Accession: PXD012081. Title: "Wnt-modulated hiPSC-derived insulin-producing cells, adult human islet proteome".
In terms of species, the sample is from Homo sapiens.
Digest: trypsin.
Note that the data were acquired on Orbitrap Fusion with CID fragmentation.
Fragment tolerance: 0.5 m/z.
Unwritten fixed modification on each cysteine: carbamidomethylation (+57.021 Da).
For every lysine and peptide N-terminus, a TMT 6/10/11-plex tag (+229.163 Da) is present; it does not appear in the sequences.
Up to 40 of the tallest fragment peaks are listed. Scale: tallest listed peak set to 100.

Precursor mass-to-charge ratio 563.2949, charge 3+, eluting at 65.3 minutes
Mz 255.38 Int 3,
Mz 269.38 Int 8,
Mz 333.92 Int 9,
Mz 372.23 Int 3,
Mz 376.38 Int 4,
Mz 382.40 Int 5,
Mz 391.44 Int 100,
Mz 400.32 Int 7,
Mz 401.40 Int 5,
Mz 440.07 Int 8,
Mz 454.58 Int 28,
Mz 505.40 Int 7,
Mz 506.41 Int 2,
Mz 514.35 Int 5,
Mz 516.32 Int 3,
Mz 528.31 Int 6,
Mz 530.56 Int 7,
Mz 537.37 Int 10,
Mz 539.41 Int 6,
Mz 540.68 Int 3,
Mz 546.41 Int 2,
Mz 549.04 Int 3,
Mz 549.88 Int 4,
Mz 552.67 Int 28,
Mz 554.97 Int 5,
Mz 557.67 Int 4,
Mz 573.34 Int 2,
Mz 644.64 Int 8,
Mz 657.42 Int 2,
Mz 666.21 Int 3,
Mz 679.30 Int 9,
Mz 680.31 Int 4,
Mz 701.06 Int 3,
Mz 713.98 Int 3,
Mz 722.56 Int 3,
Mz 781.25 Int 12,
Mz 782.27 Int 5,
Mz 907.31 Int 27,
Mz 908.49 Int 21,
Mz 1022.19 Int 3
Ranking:
  VAHEDPMYDIIR (0.99)
Elemental formula: C72[13C]4H119N18[15N]O22S
Precursor mass error: +1.6 ppm
Explained intensity: 62%
Bonds covered: 7 of 11
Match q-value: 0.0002
Neutral mass: 1686.863 Da
Order taken from the database: V1-A2, P6-M7, D9-I10, I11-R12
Peak labels: b3++ = 269.38; b4++ = 333.92; a2 = 372.23; b5++ = 391.44; b2 = 400.32; y7++ = 454.58; b7++ = 505.40; y4 = 516.32; b3 = 537.37; b4 = 666.21; y5 = 679.30; b10++ = 701.06; b5 = 781.25; b5 M+1 = 782.27; y7 = 907.31